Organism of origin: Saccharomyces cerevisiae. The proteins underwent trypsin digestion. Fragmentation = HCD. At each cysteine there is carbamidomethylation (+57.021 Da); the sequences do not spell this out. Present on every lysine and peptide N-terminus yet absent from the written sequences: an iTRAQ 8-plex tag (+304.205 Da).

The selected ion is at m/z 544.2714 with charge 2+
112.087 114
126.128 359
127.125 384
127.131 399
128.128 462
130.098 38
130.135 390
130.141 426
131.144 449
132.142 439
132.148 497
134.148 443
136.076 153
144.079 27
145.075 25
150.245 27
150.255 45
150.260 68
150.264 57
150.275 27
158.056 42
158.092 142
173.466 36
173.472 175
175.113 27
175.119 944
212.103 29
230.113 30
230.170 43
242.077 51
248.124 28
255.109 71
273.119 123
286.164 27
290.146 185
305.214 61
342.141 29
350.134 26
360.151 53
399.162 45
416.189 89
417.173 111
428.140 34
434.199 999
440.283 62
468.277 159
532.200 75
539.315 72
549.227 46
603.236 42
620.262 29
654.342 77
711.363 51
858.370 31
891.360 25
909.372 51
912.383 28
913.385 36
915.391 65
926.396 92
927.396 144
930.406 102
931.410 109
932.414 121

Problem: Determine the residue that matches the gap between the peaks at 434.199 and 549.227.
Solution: Here the gap is 115.028, a match for aspartate (D) with its residue mass of 115.027.

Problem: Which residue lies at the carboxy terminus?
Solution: Residue: arginine (R).

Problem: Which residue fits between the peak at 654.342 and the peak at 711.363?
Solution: The spacing comes out at 57.021. That corresponds to glycine (G), residue mass 57.021.

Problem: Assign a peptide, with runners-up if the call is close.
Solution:
1. YADGSDR (confident)

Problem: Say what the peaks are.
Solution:
mz,ion
434.199,y4
175.119,y1
290.146,y2
468.277,b1
136.076,imm. Y
158.092,y1-17
273.119,y2-17
112.087,imm. R-17
417.173,y4-17
416.189,y4-18
654.342,b3
532.200,y5-17
539.315,b2
440.283,a1
305.214,intact tag
360.151,y3-17
711.363,b4
549.227,y5
603.236,y6-17
620.262,y6

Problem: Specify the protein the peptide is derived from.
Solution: Ribosome biogenesis protein ERB1 (ERB1, Q04660), residues 128 to 134.

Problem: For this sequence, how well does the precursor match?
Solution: We calculate m/z 544.2697, so the error is +3.1 ppm.

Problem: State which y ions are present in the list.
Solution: y1, y2, y4, y5 and y6.